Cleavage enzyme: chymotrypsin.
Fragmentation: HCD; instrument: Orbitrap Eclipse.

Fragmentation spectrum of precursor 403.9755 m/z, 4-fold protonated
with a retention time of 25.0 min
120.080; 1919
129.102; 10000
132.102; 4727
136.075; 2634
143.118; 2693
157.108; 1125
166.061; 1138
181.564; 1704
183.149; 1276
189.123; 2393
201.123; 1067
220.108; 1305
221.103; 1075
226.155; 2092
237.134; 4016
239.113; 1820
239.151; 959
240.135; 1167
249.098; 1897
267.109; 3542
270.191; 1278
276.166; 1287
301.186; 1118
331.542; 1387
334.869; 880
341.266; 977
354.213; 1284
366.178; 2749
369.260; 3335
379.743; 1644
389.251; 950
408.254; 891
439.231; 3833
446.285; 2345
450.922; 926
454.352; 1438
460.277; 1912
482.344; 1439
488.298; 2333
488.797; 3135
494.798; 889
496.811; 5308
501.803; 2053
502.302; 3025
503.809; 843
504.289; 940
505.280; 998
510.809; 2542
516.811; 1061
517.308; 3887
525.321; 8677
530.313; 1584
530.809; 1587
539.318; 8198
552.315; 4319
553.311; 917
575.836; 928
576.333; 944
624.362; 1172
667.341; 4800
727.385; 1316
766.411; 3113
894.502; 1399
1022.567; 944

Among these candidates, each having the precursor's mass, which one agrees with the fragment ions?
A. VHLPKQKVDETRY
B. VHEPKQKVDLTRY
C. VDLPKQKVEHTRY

Answer: B
The matched b and y ions number 3 for A, 11 for B and 2 for C.

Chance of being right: 0.99
Assignments:
439.231 → y3
552.315 → y4
667.341 → y5
766.411 → y6
894.502 → y7
1022.567 → y8
575.836 → y9²⁺
624.362 → y10²⁺
505.280 → y12³⁺
237.134 → b2
366.178 → b3
354.213 → int. PKQ
136.075 → immonium Y
576.333 → y9²⁺+i